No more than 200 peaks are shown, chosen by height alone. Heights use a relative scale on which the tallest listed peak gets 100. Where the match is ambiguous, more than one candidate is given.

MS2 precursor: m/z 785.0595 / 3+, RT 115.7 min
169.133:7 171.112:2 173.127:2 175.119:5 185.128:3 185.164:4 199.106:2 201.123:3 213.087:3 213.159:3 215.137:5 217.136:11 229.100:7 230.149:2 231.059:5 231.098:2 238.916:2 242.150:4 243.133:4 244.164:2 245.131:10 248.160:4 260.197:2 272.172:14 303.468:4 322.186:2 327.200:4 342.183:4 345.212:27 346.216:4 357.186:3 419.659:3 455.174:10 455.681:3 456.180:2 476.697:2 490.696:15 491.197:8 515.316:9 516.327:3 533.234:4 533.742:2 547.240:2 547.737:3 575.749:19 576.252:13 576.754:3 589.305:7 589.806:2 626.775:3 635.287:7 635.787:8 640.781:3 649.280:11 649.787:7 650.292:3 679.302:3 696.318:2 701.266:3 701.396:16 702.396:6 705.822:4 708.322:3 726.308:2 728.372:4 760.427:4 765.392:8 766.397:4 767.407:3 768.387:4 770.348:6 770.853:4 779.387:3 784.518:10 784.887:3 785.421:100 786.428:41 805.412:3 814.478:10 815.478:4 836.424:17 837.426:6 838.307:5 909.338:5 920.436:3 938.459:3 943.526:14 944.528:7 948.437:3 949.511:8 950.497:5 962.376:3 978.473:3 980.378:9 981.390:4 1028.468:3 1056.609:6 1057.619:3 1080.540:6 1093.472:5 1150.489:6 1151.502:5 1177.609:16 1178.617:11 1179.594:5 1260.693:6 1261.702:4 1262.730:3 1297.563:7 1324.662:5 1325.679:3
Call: DDAFDHHAAIGFIELWGLPTK
Estimated probability: 99%
Mods: none
Calculated mass: 2352.1539 Da
Intensity explained: 41%
Bonds covered: 14 of 20
Protein: Argininosuccinate synthase (argG, A0ABM5LZZ9)
Protein positions: 370-390
Precursor neutral mass: 2352.157 Da
Residues whose order the peaks leave open: A3-H7, T20-K21
Explained peaks: 248.160 (y2), 345.212 (y3), 515.316 (y5), 701.396 (y6), 814.478 (y7), 943.526 (y8), 1056.609 (y9), 1260.693 (y11), 231.059 (b2), 838.307 (b7), 419.659 (b7++), 909.338 (b8), 455.174 (b8++), 980.378 (b9), 490.696 (b9++), 1093.472 (b10), 547.240 (b10++), 1150.489 (b11), 575.749 (b11++), 1297.563 (b12), 649.280 (b12++), 705.822 (b13++), 770.348 (b14++), 948.437 (b17++), 230.149 (y2-H2O), 327.200 (y3-H2O), 962.376 (b9-H2O), 779.387 (prec-NH3+++), 171.112 (IG internal), 185.128 (AI internal), 199.106 (PT internal), 215.137 (IE-CO internal), 242.150 (AIG internal), 243.133 (IE internal), 346.216 (y3 iso1), 491.197 (b9++ iso1), 576.252 (b11++ iso1), 576.754 (b11++ iso2), 649.787 (b12++ iso1), 650.292 (b12++ iso2), 702.396 (y6 iso1), 770.853 (b14++ iso1), 815.478 (y7 iso1), 944.528 (y8 iso1), 1057.619 (y9 iso1), 1261.702 (y11 iso1)
Likely interfering peptide: IMFPMIATVNEFR (2+, m/z 784.90): 175.119 (y1), 245.131 (b2), 322.186 (y2), 765.392 (y6), 836.424 (y7), 949.511 (y8), 1324.662 (y11)

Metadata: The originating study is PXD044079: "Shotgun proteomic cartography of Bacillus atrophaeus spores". Derived from Bacillus atrophaeus ATCC 9372. Sample conditions: strain: ATCC 9372; material: spores; extract: SDS-PAGE single band, trypsin digest. The peptides come from proteins digested with trypsin. The mass spectrometer used for acquisition was Q Exactive HF.